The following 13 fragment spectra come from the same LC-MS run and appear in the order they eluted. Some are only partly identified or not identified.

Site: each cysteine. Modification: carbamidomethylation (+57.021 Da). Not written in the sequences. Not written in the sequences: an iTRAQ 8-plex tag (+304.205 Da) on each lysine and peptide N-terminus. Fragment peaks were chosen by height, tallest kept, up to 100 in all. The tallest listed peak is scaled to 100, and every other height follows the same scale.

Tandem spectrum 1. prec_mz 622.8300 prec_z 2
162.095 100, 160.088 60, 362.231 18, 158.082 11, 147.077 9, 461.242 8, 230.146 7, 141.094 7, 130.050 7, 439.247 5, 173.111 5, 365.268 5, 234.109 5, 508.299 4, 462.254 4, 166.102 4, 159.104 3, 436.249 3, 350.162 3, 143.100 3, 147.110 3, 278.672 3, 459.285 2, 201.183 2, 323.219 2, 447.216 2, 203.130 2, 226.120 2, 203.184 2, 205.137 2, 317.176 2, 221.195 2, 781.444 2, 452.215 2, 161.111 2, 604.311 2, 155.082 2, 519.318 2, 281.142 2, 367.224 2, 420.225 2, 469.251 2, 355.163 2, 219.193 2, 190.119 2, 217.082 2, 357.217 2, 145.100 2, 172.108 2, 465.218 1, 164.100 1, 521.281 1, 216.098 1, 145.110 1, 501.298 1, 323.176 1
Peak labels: [(130.050, "y1-NH3"), (147.077, "y1"), (216.098, "y2-H2O"), (217.082, "y2-NH3"), (234.109, "y2"), (362.231, "b1"), (459.285, "b2"), (781.444, "b5")]
Top hit: GPPPQETSQ (weak)
Neutral mass: 1243.645 Da

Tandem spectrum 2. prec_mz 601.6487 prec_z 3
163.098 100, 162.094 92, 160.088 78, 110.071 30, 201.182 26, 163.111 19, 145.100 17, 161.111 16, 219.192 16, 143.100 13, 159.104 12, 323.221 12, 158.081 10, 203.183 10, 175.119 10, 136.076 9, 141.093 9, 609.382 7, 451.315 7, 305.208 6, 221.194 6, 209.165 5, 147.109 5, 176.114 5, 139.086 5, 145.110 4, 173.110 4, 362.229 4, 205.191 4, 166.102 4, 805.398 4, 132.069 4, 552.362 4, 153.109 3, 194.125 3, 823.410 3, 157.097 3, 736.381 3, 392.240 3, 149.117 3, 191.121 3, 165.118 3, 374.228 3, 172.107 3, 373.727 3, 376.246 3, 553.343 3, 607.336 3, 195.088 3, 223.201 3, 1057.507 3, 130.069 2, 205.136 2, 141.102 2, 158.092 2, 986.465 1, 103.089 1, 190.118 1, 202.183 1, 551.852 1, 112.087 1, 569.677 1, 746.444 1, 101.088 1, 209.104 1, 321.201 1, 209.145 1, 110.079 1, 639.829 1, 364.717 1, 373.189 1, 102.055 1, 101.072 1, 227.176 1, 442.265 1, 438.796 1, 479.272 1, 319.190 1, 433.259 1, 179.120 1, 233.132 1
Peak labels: [(101.072, "Imm-Q"), (102.055, "Imm-E"), (110.071, "Imm-H"), (136.076, "Imm-Y"), (305.208, "intact tag"), (364.717, "y4-H2O 2+"), (373.727, "y4 2+"), (392.240, "b1"), (451.315, "y1"), (479.272, "b2"), (552.362, "y2"), (607.336, "b3"), (609.382, "y3"), (736.381, "b4"), (746.444, "y4"), (805.398, "b5-H2O"), (823.410, "b5"), (986.465, "b6"), (1057.507, "b7")]
Top hit: SSQESYAHGTK (strong)
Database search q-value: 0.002 | Protein's organism: Homo sapiens | Neutral mass: 1801.924 Da

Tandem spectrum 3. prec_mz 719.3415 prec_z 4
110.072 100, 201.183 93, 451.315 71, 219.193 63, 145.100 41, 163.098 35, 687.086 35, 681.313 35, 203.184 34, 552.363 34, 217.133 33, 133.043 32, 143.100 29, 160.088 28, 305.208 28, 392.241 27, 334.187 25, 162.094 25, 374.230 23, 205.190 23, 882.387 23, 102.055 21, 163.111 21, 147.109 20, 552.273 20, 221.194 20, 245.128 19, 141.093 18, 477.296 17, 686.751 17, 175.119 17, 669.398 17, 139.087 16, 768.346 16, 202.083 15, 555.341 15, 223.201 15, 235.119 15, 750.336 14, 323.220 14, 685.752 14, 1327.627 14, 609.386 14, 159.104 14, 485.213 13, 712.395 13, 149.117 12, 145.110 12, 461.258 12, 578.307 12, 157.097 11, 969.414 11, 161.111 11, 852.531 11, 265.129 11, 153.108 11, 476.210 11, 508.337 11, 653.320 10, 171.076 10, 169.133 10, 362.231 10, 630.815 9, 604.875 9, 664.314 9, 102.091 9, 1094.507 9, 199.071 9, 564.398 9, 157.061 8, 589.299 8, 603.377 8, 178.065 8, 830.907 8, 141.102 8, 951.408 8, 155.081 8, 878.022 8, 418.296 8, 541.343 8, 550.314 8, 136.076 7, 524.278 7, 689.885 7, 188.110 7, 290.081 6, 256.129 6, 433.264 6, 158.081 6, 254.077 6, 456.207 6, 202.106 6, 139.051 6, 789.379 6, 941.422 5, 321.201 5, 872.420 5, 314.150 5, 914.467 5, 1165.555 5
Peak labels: [(102.055, "Imm-E"), (110.072, "Imm-H"), (133.043, "Imm-C(cam)"), (256.129, "internal PGT"), (305.208, "intact tag"), (334.187, "internal PVH"), (392.241, "b1"), (451.315, "y1"), (456.207, "internal PGTAE"), (524.278, "a2"), (552.273, "b2"), (552.363, "y2"), (578.307, "internal PFPVH"), (653.320, "a3"), (664.314, "y9 2+"), (681.313, "b3"), (712.395, "y3"), (750.336, "b4-H2O"), (768.346, "b4"), (830.907, "y12 2+"), (872.420, "y4"), (882.387, "b5"), (941.422, "a6"), (951.408, "b6-H2O"), (969.414, "b6"), (1327.627, "y9")]
Top hit: SCESNSPFPVHPGTAECCTK isolated at M+1 (very strong)
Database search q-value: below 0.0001 | Protein's organism: Homo sapiens | Neutral mass: 2873.337 Da (M+1 peak)

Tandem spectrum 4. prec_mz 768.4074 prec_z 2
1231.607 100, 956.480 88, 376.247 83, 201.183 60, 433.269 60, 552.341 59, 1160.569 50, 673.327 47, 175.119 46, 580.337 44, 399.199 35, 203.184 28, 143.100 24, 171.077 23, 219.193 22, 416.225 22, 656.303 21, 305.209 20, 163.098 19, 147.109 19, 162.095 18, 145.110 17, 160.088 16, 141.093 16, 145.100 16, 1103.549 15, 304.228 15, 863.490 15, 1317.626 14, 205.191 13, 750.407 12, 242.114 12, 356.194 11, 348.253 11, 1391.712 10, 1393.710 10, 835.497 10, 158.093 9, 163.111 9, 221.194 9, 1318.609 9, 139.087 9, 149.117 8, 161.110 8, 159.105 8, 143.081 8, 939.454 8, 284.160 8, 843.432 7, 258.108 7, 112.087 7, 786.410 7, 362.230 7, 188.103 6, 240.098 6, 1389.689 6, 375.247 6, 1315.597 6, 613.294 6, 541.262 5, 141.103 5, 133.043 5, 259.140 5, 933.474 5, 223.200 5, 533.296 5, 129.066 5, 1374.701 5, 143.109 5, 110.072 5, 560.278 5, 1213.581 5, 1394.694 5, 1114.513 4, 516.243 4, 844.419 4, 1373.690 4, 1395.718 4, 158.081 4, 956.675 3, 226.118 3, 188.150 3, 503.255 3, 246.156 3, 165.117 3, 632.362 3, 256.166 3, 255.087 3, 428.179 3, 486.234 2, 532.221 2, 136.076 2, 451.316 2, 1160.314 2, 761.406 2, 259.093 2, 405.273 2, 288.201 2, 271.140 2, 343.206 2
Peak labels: [(112.087, "Imm-R-NH3"), (129.066, "internal GA"), (143.081, "internal P[Oxidation]G-CO"), (158.093, "y1-NH3"), (171.077, "internal P[Oxidation]G"), (175.119, "y1"), (240.098, "internal P[Oxidation]GS-H2O"), (242.114, "internal P[Oxidation]GA"), (246.156, "y2"), (258.108, "internal P[Oxidation]GS"), (284.160, "internal P[Oxidation]GL"), (348.253, "a1"), (376.247, "b1"), (399.199, "y4-NH3"), (405.273, "a2"), (416.225, "y4"), (428.179, "internal P[Oxidation]GSP[Oxidation]G"), (433.269, "b2"), (486.234, "y5-NH3"), (503.255, "y5"), (541.262, "internal P[Oxidation]GLP[Oxidation]GS"), (552.341, "a3"), (560.278, "y6"), (580.337, "b3"), (656.303, "y7-NH3"), (673.327, "y7"), (750.407, "b5"), (786.410, "y8"), (835.497, "a6"), (843.432, "y9"), (863.490, "b6"), (939.454, "y10-NH3"), (956.480, "y10"), (1103.549, "y11"), (1160.569, "y12")]
Top hit: AGFP[Oxidation]GLP[Oxidation]GSP[Oxidation]GAR (moderate)
Neutral mass: 1534.800 Da

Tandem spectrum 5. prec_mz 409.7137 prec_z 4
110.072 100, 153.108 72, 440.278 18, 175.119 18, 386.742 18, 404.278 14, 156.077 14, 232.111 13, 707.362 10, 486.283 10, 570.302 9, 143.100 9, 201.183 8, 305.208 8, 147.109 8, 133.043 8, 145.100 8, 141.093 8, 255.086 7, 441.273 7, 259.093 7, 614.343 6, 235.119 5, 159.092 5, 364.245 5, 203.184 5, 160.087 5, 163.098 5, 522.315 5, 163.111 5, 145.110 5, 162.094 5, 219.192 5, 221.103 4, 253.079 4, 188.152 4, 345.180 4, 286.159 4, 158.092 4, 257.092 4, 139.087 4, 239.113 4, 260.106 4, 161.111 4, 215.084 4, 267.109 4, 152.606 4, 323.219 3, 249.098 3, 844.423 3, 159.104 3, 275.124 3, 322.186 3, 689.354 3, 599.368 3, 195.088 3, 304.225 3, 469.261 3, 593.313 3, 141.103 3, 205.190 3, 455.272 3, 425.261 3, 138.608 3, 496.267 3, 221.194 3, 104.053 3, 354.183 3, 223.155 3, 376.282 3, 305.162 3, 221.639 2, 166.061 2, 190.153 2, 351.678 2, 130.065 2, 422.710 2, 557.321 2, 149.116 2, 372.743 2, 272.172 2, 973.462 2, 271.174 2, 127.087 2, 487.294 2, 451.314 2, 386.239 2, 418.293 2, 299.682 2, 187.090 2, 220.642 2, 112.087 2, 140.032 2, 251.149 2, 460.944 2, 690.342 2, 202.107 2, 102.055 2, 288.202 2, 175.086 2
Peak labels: [(102.055, "Imm-E"), (110.072, "Imm-H"), (112.087, "Imm-R-NH3"), (133.043, "Imm-C(cam)"), (158.092, "y1-NH3"), (175.119, "y1"), (305.162, "y2-NH3"), (322.186, "y2"), (345.180, "y5-H2O 2+"), (354.183, "y5 2+"), (376.282, "a1"), (404.278, "b1"), (422.710, "y6 2+"), (469.261, "y3"), (570.302, "y4"), (689.354, "y5-H2O"), (690.342, "y5-NH3"), (707.362, "y5"), (844.423, "y6"), (973.462, "y7")]
Top hit: VCVEHHTFFR (very strong)
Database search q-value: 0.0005 | Neutral mass: 1634.826 Da

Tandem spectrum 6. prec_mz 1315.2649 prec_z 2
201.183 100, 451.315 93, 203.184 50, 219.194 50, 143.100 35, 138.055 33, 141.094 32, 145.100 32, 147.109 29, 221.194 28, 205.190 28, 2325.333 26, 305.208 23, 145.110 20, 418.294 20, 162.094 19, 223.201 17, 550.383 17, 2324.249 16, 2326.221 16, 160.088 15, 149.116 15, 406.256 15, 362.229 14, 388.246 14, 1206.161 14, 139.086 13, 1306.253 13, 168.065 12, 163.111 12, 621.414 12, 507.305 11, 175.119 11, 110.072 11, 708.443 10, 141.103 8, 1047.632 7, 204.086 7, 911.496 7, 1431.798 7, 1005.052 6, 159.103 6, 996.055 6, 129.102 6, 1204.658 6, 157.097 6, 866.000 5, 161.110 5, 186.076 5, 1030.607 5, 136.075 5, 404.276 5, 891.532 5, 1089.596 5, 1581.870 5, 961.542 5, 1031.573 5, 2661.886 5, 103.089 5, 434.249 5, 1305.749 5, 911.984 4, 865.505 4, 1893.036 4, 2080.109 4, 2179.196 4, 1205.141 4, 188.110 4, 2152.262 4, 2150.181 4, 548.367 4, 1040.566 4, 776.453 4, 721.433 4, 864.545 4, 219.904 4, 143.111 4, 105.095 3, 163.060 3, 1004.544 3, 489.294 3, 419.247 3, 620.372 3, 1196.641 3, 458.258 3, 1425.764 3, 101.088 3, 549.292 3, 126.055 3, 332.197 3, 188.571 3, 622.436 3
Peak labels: [(136.075, "Imm-Y"), (305.208, "intact tag"), (406.256, "b1"), (451.315, "y1"), (489.294, "b2-H2O"), (507.305, "b2"), (550.383, "y2"), (621.414, "y3"), (708.443, "y4"), (721.433, "b4"), (864.545, "y6"), (891.532, "b6"), (911.496, "b15 2+"), (996.055, "y17-H2O 2+"), (1004.544, "b17 2+"), (1005.052, "y17 2+"), (1030.607, "b7-NH3"), (1047.632, "b7"), (1089.596, "b19 2+"), (1305.749, "p-H2O 2+"), (1306.253, "p-NH3 2+"), (1431.798, "b11"), (1581.870, "y13")]
Top hit: TTLTGLRPGTEYGIGVSAVK isolated at M+1 (very strong)
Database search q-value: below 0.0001 | Protein's organism: Homo sapiens | Neutral mass: 2628.515 Da (M+1 peak)

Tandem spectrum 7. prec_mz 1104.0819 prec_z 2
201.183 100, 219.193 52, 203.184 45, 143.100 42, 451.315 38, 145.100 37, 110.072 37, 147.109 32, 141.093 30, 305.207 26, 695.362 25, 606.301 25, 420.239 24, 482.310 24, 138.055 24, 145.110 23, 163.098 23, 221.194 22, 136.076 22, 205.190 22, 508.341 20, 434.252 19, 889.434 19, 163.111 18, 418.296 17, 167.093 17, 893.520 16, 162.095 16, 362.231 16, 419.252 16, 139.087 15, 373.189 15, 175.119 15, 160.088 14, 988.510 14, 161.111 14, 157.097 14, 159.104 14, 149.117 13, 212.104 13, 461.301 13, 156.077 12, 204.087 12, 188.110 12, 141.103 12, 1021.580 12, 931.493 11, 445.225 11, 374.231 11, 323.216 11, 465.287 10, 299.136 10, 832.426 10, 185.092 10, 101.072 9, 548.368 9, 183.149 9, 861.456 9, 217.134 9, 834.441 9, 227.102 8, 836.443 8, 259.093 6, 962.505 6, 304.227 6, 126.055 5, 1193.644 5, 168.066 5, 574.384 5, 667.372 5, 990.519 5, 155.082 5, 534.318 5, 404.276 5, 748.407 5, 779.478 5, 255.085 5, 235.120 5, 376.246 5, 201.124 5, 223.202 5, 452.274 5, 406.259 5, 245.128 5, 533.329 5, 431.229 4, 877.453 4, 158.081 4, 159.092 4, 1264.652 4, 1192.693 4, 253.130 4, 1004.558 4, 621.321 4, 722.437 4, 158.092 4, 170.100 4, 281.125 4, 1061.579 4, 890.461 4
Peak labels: [(136.076, "Imm-Y"), (406.259, "a1"), (434.252, "b1"), (451.315, "y1"), (508.341, "y2"), (606.301, "b3"), (962.505, "b7"), (1061.579, "b8")]
Top hit: EGDVGSLVYVMEDGK isolated at M+1 (very weak)
Neutral mass: 2206.149 Da (M+1 peak)

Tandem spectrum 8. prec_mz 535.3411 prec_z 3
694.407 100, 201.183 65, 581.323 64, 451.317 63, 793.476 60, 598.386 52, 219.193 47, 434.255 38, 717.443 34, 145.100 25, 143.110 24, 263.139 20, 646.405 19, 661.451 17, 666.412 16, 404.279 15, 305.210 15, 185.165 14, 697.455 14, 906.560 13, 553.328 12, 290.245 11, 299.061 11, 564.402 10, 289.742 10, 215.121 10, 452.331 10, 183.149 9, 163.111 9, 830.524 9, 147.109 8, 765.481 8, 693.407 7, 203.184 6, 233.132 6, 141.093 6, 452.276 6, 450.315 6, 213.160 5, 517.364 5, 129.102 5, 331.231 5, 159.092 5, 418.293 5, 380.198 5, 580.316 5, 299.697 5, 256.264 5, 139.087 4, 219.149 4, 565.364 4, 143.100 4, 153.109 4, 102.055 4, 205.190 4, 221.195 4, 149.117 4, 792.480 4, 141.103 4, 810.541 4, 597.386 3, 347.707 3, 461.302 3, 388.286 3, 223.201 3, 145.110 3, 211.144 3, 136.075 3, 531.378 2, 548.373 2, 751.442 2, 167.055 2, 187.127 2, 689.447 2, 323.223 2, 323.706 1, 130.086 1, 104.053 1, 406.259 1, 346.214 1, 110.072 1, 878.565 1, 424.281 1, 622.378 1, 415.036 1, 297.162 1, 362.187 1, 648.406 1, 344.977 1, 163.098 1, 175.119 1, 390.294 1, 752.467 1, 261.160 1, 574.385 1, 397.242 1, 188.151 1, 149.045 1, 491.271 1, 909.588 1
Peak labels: [(102.055, "Imm-E"), (185.165, "internal LV-CO"), (213.160, "internal LV"), (261.160, "internal FL"), (299.697, "y2 2+"), (305.210, "intact tag"), (406.259, "a1"), (434.255, "b1"), (451.317, "y1"), (553.328, "a2"), (581.323, "b2"), (598.386, "y2"), (666.412, "a3"), (694.407, "b3"), (697.455, "y3"), (765.481, "a4"), (793.476, "b4"), (810.541, "y4"), (878.565, "a5"), (906.560, "b5")]
Top hit: EFLVLVFK isolated at M+1 (very strong)
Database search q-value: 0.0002 | Protein's organism: Homo sapiens | Neutral mass: 1603.001 Da (M+1 peak)

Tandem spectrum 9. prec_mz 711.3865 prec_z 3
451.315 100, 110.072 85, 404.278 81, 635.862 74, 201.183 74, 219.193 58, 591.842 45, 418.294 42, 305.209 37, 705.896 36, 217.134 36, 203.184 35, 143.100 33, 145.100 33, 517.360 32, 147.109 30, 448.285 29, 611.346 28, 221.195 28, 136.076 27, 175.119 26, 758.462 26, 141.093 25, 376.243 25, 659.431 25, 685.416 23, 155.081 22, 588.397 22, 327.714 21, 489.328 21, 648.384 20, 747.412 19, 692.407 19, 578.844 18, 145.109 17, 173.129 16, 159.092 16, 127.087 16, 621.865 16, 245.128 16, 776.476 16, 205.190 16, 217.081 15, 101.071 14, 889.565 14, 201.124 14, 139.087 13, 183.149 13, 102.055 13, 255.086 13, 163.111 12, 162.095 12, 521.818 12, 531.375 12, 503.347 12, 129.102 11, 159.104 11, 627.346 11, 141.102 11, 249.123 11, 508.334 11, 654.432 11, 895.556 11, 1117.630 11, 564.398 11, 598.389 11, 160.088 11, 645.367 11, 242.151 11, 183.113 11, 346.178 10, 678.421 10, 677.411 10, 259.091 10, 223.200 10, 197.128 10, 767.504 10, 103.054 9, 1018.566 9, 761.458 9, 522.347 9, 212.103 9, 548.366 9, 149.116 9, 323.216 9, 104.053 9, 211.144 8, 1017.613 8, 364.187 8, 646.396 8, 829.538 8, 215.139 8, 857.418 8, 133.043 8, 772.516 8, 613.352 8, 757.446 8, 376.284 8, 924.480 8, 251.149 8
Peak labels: [(102.055, "y1-H2O"), (110.072, "Imm-H"), (249.123, "y2-H2O"), (305.209, "intact tag"), (346.178, "y3-H2O"), (364.187, "y3"), (376.243, "b1"), (489.328, "b2"), (588.397, "b3"), (591.842, "b9 2+"), (648.384, "b10 2+"), (659.431, "b4"), (705.896, "b11 2+"), (747.412, "b12-H2O 2+"), (772.516, "b5"), (829.538, "b6")]
Top hit: ALVAIGTHDLDTLSGPFT (very strong)
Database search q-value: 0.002 | Protein's organism: Homo sapiens | Neutral mass: 2131.138 Da

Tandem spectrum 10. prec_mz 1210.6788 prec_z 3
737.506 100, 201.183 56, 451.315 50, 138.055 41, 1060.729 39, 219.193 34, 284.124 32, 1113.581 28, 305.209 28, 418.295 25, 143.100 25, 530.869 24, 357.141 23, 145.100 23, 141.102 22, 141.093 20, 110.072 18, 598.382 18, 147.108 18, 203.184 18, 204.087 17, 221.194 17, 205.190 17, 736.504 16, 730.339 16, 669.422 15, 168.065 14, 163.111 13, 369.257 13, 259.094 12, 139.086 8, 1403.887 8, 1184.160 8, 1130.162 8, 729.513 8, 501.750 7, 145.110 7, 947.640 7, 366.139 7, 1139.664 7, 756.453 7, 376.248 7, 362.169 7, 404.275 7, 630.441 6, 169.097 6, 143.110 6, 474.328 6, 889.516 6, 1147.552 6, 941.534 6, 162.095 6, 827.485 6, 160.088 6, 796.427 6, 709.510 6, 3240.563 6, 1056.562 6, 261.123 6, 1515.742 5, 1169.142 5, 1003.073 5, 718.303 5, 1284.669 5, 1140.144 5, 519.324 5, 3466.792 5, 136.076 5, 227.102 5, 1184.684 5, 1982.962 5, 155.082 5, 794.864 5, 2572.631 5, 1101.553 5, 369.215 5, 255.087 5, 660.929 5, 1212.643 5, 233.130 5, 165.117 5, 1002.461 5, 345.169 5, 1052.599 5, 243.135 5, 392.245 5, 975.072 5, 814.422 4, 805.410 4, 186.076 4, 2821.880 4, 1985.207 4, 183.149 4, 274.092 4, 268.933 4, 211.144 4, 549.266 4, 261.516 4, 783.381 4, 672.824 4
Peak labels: [(136.076, "Imm-Y"), (305.209, "intact tag"), (357.141, "internal PGSD"), (362.169, "internal PYT"), (369.257, "b1 2+"), (451.315, "y1"), (474.328, "b3 2+"), (530.869, "b4 2+"), (598.382, "y2"), (660.929, "b6 2+"), (669.422, "y3"), (709.510, "a1"), (737.506, "b1"), (756.453, "y4"), (827.485, "y5"), (889.516, "b11 2+"), (941.534, "y6"), (947.640, "b3"), (1003.073, "b14 2+"), (1052.599, "b15 2+"), (1056.562, "y7"), (1060.729, "b4"), (1113.581, "y8"), (1212.643, "y9"), (1403.887, "b7-H2O")]
Top hit: KPLLPYTPGSDVAGVIEAVGDNASAFK isolated at M+1 (very strong)
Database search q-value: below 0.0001 | Protein's organism: Homo sapiens | Neutral mass: 3629.015 Da (M+1 peak)

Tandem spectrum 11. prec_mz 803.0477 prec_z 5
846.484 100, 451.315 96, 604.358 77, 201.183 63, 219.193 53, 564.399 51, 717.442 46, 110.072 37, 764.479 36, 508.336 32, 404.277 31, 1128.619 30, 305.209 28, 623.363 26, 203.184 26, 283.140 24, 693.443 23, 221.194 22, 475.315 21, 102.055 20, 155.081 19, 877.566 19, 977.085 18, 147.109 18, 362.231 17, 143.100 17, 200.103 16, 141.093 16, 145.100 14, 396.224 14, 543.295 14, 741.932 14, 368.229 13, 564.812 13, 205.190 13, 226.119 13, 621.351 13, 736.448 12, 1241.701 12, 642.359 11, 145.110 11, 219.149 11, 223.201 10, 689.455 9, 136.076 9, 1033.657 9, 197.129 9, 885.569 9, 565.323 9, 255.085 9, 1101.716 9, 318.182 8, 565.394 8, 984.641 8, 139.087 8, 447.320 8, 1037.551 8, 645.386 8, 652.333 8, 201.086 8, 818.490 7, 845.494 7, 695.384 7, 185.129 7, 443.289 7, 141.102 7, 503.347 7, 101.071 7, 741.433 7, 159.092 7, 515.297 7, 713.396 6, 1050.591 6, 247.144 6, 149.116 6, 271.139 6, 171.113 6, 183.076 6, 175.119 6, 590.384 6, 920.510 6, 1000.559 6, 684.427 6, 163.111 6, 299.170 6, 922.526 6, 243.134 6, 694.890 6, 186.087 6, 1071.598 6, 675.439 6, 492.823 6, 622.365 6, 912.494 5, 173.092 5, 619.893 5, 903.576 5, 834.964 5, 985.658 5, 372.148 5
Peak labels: [(101.071, "Imm-Q"), (102.055, "Imm-E"), (186.087, "internal GAG"), (226.119, "internal PGA"), (271.139, "internal AQA"), (283.140, "internal PGAG"), (299.170, "internal VAQ"), (305.209, "intact tag"), (318.182, "internal GLF"), (362.231, "b1"), (396.224, "internal PGAGL"), (447.320, "a2"), (451.315, "y1"), (475.315, "b2"), (543.295, "internal PGAGLF"), (564.399, "y2"), (604.358, "b3"), (645.386, "internal PDK"), (675.439, "y3-H2O"), (693.443, "y3"), (717.442, "b4"), (764.479, "y4"), (818.490, "a5"), (846.484, "b5"), (877.566, "y5"), (920.510, "internal PDKFQ"), (977.085, "y12 2+"), (1000.559, "b7"), (1033.657, "y7"), (1071.598, "b8"), (1128.619, "b9"), (1241.701, "b10")]
Top hit: GLELEPGAGLFVAQAGGADPDKFQGVIAELK isolated at M+1 (moderate); alternatively GLELEPGAGLFVAQ[Deamidated]AGGADPDKFQGVIAELK (very weak)
A deamidated peptide is hard to tell from a heavier isotope of the unmodified one.
Protein's organism: Homo sapiens | Neutral mass: 4010.202 Da (M+1 peak)

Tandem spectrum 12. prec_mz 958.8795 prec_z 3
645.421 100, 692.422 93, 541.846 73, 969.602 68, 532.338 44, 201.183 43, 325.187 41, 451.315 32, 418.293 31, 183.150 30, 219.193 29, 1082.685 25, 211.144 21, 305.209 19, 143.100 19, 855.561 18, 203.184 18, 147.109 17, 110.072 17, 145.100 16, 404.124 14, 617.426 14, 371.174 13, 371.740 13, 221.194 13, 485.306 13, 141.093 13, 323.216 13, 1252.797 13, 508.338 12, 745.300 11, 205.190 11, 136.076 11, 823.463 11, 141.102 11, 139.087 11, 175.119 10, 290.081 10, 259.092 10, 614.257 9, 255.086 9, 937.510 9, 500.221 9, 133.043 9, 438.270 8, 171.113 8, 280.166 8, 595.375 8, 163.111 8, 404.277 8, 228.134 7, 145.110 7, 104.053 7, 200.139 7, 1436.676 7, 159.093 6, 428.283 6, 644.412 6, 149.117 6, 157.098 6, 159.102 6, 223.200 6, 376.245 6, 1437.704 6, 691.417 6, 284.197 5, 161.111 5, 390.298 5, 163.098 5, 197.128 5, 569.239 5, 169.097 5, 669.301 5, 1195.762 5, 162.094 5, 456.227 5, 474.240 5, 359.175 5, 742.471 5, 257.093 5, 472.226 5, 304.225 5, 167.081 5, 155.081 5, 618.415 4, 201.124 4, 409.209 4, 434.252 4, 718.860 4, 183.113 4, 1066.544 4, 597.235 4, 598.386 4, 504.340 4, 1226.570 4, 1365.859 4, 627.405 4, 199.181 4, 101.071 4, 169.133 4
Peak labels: [(104.053, "Imm-M"), (133.043, "Imm-C(cam)"), (284.197, "internal IIG"), (305.209, "intact tag"), (325.187, "internal NLP"), (371.174, "internal PLC"), (390.298, "a1"), (404.124, "internal CEN"), (418.293, "b1"), (438.270, "internal NLPI"), (451.315, "y1"), (504.340, "a2"), (508.338, "y2"), (532.338, "b2"), (595.375, "y3"), (614.257, "internal PLCEN"), (617.426, "a3"), (627.405, "b3-H2O"), (645.421, "b3"), (692.422, "y4"), (718.860, "y10 2+"), (742.471, "b4"), (745.300, "internal PLCENM"), (823.463, "y5"), (855.561, "b5"), (937.510, "y6"), (969.602, "b6"), (1066.544, "y7"), (1082.685, "b7"), (1195.762, "b8"), (1226.570, "y8"), (1252.797, "b9"), (1365.859, "b10")]
Top hit: LNLPINIIGLAPLCENMPSGK isolated at M+2 (very strong)
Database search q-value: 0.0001 | Protein's organism: Homo sapiens | Neutral mass: 2873.617 Da (M+2 peak)

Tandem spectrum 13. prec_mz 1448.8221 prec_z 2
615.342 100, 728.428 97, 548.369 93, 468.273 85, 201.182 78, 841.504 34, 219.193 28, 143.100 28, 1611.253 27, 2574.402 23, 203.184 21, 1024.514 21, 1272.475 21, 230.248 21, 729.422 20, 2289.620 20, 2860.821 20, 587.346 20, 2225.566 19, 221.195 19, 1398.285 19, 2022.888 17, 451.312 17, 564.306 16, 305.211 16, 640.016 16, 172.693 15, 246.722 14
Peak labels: [(305.211, "intact tag"), (451.312, "y1"), (468.273, "b1"), (548.369, "y2"), (587.346, "a2"), (615.342, "b2"), (728.428, "b3"), (841.504, "b4")]
Top hit: YFILPDSLPLDTLLVDVEPK isolated at M+1 (strong)
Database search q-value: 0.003 | Protein's organism: Homo sapiens | Neutral mass: 2895.630 Da (M+1 peak)

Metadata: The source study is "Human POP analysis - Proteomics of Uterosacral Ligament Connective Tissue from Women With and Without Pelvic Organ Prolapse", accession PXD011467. Derived from Homo sapiens. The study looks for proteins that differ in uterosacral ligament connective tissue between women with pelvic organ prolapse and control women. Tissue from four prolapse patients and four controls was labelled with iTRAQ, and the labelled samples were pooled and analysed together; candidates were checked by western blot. Conditions of this sample: material: uterosacral ligament connective tissue. Protease for the digest: trypsin. Data were collected on Q Exactive.